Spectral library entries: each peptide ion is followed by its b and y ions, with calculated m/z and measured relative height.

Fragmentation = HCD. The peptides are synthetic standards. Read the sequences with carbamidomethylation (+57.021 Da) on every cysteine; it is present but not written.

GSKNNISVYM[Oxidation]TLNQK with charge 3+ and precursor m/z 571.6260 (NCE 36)
145.061 3 b2
147.113 12 y1
273.156 3 b3
275.171 24 y2
351.182 14 b7^2+
387.199 14 b4
389.214 90 y3
457.226 14 y7^2+
501.242 71 b5
502.298 45 y4
603.346 100 y5
614.326 33 b6
701.358 22 b7
750.381 59 y6
800.426 24 b8
913.445 48 y7
963.489 9 b9
1012.513 10 y8
1099.545 10 y9

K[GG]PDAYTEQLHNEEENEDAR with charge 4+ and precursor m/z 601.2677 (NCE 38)
175.119 23 y1
246.156 100 y2
340.198 11 b2
361.183 33 y3
455.225 9 b3
490.226 25 y4
526.262 53 b4
604.269 38 y5
621.753 9 y10^2+
649.312 7 b10^2+
678.295 4 y11^2+
689.325 35 b5
706.334 8 b11^2+
733.311 20 y6
770.855 9 b12^2+
790.373 9 b6
835.376 9 b13^2+
862.354 7 y7
919.416 5 b7
991.396 6 y8
1047.474 4 b8
1105.439 12 y9
1160.558 5 b9
1242.498 4 y10

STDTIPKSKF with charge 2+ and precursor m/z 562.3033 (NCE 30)
166.086 11 y1
189.087 25 b2
294.181 5 y2
304.114 8 b3
381.213 8 y3
405.162 33 b4
410.750 2 y7^2+
468.263 11 y8^2+
479.764 2 b9^2+
509.308 5 y4
518.246 6 b5
518.787 8 y9^2+
606.361 100 y5
719.445 12 y6
820.493 11 y7
830.425 2 b8
935.520 25 y8
958.520 2 b9

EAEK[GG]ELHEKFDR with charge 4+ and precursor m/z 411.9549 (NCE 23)
175.119 1 y1
219.111 1 y3^2+
277.808 1 y6^3+
290.146 1 y2
315.503 5 y7^3+
347.680 2 y5^2+
407.701 100 b6^2+
416.209 11 y6^2+
437.214 2 y3
439.230 6 y9^3+
472.751 8 y7^2+
482.244 3 y10^3+
505.923 5 y11^3+
537.272 8 y8^2+
565.309 1 y4
694.352 1 y5

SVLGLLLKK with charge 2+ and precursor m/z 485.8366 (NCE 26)
147.113 7 y1
187.108 50 b2
275.208 6 y2
300.192 8 b3
357.213 3 b4
388.292 5 y3
392.786 50 y7^2+
442.321 6 y8^2+
470.297 3 b5
501.376 9 y4
583.381 3 b6
614.460 6 y5
671.481 51 y6
696.465 2 b7
784.565 100 y7

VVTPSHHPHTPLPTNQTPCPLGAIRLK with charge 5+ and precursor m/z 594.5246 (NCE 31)
147.113 3 y1
199.144 40 b2
300.192 12 b3
300.713 1 y5^2+
329.224 4 y6^2+
365.189 1 b10^3+
375.558 16 y10^3+
409.241 3 y11^3+
416.298 5 y3
434.292 29 y8^2+
435.235 2 b12^3+
467.586 1 b13^3+
496.757 3 b9^2+
501.269 1 b14^3+
514.308 17 y9^2+
529.382 7 y4
539.283 11 b15^3+
547.281 8 b10^2+
555.975 3 y15^3+
562.834 99 y10^2+
581.969 3 b16^3+
600.419 8 y5
613.358 27 y11^2+
615.652 1 b17^3+
621.336 3 b6
652.349 66 b12^2+
657.441 56 y6
677.387 5 y12^2+
701.346 3 b19^3+
734.409 9 y13^2+
751.399 14 b14^2+
758.394 5 b7
770.525 10 y7
808.421 13 b15^2+
833.459 4 y15^2+
867.577 100 y8
872.450 8 b16^2+
992.506 1 b9
1027.608 5 y9
1093.554 3 b10
1124.661 18 y10
1225.708 1 y11
1303.691 2 b12

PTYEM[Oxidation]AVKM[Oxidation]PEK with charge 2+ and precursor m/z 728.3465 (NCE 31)
147.113 22 y1
199.108 40 b2
362.171 11 b3
373.208 100 y3
374.207 10 y6^2+
483.243 5 y8^2+
491.214 42 b4
520.244 26 y4
547.765 11 y9^2+
629.296 61 y10^2+
638.249 12 b5
648.339 48 y5
679.820 34 y11^2+
709.286 20 b6
747.407 20 y6
808.355 27 b7
818.444 34 y7
936.450 12 b8
965.479 21 y8
1083.485 13 b9
1094.522 15 y9
1257.585 9 y10
1358.633 7 y11